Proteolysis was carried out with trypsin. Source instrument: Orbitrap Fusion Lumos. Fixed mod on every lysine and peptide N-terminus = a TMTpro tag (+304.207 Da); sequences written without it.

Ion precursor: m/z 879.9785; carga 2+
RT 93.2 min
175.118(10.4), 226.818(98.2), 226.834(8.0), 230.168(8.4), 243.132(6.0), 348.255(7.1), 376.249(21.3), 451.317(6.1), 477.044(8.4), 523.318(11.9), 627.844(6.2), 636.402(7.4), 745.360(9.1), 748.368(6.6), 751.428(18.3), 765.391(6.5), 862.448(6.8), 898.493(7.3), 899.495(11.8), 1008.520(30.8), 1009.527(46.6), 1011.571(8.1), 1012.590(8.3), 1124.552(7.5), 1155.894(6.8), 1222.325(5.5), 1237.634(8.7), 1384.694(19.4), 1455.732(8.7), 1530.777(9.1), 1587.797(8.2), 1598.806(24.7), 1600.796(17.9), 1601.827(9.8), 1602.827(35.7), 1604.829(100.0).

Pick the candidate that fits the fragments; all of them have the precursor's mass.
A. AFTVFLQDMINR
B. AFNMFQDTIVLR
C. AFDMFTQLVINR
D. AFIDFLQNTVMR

Choice D, AFIDFLQNTVMR.

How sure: 99%
Matched peaks:
y1 175.118
a1 348.255
b1 376.249
b2 523.318
b3 636.402
y6 748.368
b4 751.428
b5 898.493
y8 1008.520
b6 1011.571